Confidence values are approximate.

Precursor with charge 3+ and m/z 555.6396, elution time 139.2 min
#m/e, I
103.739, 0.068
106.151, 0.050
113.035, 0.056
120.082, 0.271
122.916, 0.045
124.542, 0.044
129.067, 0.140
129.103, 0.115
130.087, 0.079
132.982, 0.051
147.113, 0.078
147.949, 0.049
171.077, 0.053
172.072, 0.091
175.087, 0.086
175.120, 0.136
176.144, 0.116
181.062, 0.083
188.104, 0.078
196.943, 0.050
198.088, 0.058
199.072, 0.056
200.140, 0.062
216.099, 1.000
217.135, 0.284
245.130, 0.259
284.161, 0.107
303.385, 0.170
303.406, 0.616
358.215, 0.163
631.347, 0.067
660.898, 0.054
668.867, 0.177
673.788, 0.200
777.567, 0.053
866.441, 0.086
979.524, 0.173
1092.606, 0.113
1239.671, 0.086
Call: TNIPFLLNVLENQK + a sodium ion in place of a proton (+21.982 Da) (site open)
Estimated probability: 0.90
Protein: Pyruvate carboxylase (Pcb, Q0E9E2)
Position in protein: 459-472
Species: Drosophila melanogaster
Measured neutral mass: 1663.897 Da
Assigned peaks: b2 (216.099) | int. PF-CO (217.135) | F immonium (120.082) | int. PF (245.130) | y11++ (668.867) | y8 (979.524) | int. IPF (358.215) | y1-H2O (129.103) | y9 (1092.606) | y7 (866.441) | y10 (1239.671) | y1-NH3 (130.087) | a2 (188.104) | y1 (147.113) | b2-H2O (198.088) | b2-NH3 (199.072)

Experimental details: The origin of the sample is Drosophila melanogaster. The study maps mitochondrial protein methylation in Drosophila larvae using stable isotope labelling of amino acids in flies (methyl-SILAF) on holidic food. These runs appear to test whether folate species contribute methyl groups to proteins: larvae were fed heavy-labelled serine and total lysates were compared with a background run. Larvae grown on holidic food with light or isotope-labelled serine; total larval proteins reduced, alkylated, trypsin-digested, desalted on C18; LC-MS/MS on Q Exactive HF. Digestion protease: trypsin. Fragmentation was carried out by HCD.